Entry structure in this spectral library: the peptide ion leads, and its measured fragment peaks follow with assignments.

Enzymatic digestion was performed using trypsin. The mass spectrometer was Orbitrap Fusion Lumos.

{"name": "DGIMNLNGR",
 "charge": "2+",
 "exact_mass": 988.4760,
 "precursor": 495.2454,
 "mz": [104.053, 120.081, 143.118, 145.061, 158.092, 169.134, 173.056, 175.119, 183.149, 191.117, 217.137, 228.134, 232.140, 240.134, 246.090, 258.144, 286.139, 312.129, 329.155, 346.183, 355.160, 359.174, 442.241, 459.267, 514.194, 556.283, 560.292, 573.309, 584.278, 632.369, 670.303, 673.378, 687.323, 704.349, 715.319, 719.403, 770.430, 817.431, 884.438, 885.429],
 "intensity": [58, 22, 21, 22, 14, 18, 42, 44, 26, 23, 28, 15, 39, 24, 47, 63, 148, 17, 43, 144, 20, 18, 14, 175, 13, 74, 57, 507, 17, 23, 14, 30, 77, 999, 36, 47, 95, 31, 19, 15],
 "assignment": ["Imm-M", "", "", "a2", "y1-NH3", "", "b2", "y1", "", "", "", "internal NL", "y2", "", "internal MN", "a3", "b3", "", "y3-NH3", "y3", "", "internal IMN", "y4-NH3", "y4", "b5-NH3", "y5-NH3", "", "y5", "", "", "", "", "y6-NH3", "y6", "", "", "", "y7", "", ""]}
Conf.: firm